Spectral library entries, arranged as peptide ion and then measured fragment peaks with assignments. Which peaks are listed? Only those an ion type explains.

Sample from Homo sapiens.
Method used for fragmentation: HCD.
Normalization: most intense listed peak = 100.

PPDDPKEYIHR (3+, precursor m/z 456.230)
(70.066, 100) "imm P"|(84.045, 12) "imm E-H2O"|(84.081, 15) "imm K-NH3"|(86.097, 42) "imm L/I"|(88.040, 3) "imm D"|(102.055, 8) "imm E"|(110.071, 14) "imm H"|(136.076, 28) "imm Y"|
(175.119, 15) "y1"|(213.087, 3) "int(PD)"|(226.155, 9) "int(PK)"|(240.135, 3) "int(KE-H2O)"|(258.144, 4) "int(KE)"|(310.140, 3) "b3"|(312.178, 5) "y2"|(328.113, 22) "int(PDD)"|
(355.197, 4) "int(PKE)"|(423.235, 6) "y6^2"|(425.166, 50) "b4"|(462.755, 3) "y7-H2O^2"|(471.761, 32) "y7^2"|(577.784, 3) "y9-H2O^2"|(588.325, 11) "y4"|(635.316, 7) "y10^2"|
(717.366, 15) "y5"
Assignment confidence: 99%

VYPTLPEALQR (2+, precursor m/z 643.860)
(136.077, 27) "imm Y"|(171.114, 8) "int(PT-CO)"|(175.120, 3) "y1"|(181.099, 22) "int(PT-H2O)"|(199.109, 16) "int(PT)"|(227.105, 1) "int(PE)"|(233.130, 1) "int(YP-CO)"|(235.146, 23) "a2"|
(261.125, 1) "int(YP)"|(263.141, 6) "b2"|(286.153, 1) "y2-NH3"|(294.184, 20) "int(PTL-H2O)"|(298.142, 2) "int(PEA)"|(312.194, 7) "int(PTL)"|(357.204, 11) "y6^2"|(413.746, 5) "y7^2"|
(416.265, 1) "y3"|(443.233, 1) "b4-H2O"|(487.302, 8) "y4"|(503.792, 1) "y9-H2O^2"|(512.797, 25) "y9^2"|(594.331, 3) "y10^2"|(616.349, 3) "y5"|(713.400, 100) "y6"|
(826.485, 20) "y7"|(927.535, 17) "y8"|(1006.583, 2) "y9-H2O"|(1007.564, 2) "y9-NH3"|(1024.587, 45) "y9"
Assignment confidence: 90%

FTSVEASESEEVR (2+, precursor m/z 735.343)
(120.081, 37) "imm F"|(175.119, 17) "y1"|(221.129, 20) "a2"|(231.113, 31) "b2-H2O"|(249.123, 21) "b2"|(274.187, 17) "y2"|(318.145, 45) "b3-H2O"|(403.231, 10) "y3"|
(532.268, 11) "y4"|(619.306, 53) "y5"|(748.349, 13) "y6"|(835.381, 76) "y7"|(906.413, 90) "y8"|(1035.463, 100) "y9"|(1221.553, 32) "y11"
Assignment confidence: 99%